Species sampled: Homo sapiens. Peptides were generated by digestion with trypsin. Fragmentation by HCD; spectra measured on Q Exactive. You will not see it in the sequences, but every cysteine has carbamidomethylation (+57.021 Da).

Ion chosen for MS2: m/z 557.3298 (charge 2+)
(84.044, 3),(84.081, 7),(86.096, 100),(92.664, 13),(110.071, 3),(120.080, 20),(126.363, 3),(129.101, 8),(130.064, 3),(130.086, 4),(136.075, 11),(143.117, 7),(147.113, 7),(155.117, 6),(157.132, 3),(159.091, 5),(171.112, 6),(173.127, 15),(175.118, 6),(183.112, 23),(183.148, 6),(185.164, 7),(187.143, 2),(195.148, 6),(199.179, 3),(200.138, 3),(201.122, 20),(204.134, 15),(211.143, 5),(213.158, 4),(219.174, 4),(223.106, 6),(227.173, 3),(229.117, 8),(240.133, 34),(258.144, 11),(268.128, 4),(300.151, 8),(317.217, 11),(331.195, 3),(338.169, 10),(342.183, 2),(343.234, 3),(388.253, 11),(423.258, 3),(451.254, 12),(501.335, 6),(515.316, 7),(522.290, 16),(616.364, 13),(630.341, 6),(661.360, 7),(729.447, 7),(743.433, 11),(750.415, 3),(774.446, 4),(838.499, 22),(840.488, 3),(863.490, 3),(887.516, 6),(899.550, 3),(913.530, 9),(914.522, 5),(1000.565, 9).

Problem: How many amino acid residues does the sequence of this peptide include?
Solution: Number of residues: 11.

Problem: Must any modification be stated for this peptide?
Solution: The answer is no.

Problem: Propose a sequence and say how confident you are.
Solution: LSGLLDSPALK
Conf.: 99%

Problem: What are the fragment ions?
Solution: 84.081 [K-NH3 immonium], 86.096 [L/I immonium], 129.101 [y1-H2O], 130.086 [y1-NH3], 143.117 [internal GL-CO], 147.113 [y1], 171.112 [internal GL], 173.127 [a2], 183.112 [b2-H2O], 199.179 [internal LL-CO], 201.122 [b2], 227.173 [internal LL], 229.117 [internal LD], 240.133 [b3-H2O], 258.144 [b3], 515.316 [y5], 630.341 [y6], 743.433 [y7], 838.499 [y8-H2O], 913.530 [y9], 1000.565 [y10]

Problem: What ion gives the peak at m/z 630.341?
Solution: m/z 630.341, ion y6, the last 6 residues (DSPALK), charge 1+.

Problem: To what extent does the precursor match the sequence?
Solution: By calculation the m/z is 557.3293, which means an error of +0.8 ppm.

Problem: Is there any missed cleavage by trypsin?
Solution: No missed sites.

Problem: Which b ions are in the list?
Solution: b2 and b3.